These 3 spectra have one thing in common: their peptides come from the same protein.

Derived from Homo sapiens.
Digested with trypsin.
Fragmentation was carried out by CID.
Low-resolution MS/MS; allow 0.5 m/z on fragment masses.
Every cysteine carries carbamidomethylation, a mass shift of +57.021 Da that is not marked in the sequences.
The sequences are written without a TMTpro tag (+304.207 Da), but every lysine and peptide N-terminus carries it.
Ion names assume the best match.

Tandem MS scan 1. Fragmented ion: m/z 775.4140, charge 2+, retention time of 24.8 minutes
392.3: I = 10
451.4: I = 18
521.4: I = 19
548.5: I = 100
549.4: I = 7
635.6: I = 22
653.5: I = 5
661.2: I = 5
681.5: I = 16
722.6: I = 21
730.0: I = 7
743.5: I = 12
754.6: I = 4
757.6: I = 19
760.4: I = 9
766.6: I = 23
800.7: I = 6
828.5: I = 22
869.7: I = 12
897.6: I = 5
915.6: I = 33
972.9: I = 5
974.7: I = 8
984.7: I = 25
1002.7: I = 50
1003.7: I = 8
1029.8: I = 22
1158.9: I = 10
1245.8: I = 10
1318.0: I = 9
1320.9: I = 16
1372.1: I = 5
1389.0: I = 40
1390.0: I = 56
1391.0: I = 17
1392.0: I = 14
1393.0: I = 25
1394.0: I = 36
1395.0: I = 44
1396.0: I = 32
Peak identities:
y1: 451.4
y2: 548.5
y3: 635.6
y4: 722.6
y5: 869.7
y6: 1029.8
y7: 1158.9
b1: 392.3
b2: 521.4
b3: 681.5
b4: 828.5
b5: 915.6
b6: 1002.7
b5-H2O: 897.6
b6-H2O: 984.7
a3: 653.5
a4: 800.7
a6: 974.7
precursor-H2O^2: 766.6
y2 isotope: 549.4
b6 isotope: 1003.7
Top candidate: SECFSSPK, 99%

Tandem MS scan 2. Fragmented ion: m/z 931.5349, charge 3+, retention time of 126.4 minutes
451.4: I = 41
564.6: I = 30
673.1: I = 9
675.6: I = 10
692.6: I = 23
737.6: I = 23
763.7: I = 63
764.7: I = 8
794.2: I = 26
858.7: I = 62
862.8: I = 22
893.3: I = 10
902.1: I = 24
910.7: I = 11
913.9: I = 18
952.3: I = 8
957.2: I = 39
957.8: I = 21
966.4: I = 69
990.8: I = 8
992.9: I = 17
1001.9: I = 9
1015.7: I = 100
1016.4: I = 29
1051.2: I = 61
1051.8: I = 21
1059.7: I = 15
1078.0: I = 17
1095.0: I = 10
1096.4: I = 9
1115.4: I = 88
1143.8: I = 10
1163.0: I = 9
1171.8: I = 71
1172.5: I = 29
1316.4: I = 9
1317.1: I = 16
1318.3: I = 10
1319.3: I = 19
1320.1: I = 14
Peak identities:
y1: 451.4
y2: 564.6
y3: 692.6
y4: 763.7
y5: 862.8
y6: 990.8
y14^2: 1143.8
b6^2: 673.1
b7^2: 737.6
b8^2: 794.2
b9^2: 858.7
b10^2: 902.1
b11^2: 966.4
b12^2: 1015.7
b13^2: 1051.2
b14^2: 1115.4
b15^2: 1171.8
y3-NH3: 675.6
y7-H2O: 1059.7
b10-H2O^2: 893.3
b11-H2O^2: 957.2
y4 isotope: 764.7
Top candidate: SDKYIEELESQVAQLK, 99%

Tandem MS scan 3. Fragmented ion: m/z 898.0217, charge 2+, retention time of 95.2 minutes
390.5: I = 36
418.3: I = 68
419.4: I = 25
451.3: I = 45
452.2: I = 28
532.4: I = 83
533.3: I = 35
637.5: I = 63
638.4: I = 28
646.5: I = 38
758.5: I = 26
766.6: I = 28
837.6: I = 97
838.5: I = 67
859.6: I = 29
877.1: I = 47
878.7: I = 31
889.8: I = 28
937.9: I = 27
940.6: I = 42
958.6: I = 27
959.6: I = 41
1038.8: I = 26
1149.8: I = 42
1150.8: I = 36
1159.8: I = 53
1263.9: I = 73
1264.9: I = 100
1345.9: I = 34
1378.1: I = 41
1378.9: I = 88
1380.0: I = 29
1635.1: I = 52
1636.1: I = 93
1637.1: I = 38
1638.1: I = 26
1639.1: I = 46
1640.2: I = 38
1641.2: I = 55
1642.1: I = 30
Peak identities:
y1: 451.3
y2: 637.5
y3: 766.6
y4: 837.6
y8: 1263.9
y9: 1378.1
b1: 418.3
b2: 532.4
b4: 758.5
b5: 859.6
b6: 958.6
b6-H2O: 940.6
a1: 390.5
b1 isotope: 419.4
b2 isotope: 533.3
y2 isotope: 638.4
y4 isotope: 838.5
Top candidate: INPETVAEWK, 99%

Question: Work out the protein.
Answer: ORC ubiquitin ligase 1 (OBI1, Q5W0B1).

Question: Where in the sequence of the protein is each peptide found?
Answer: INPETVAEWK (152-161), SDKYIEELESQVAQLK (243-258), SECFSSPK (456-463).

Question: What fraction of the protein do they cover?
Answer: 34/726 residues (5%).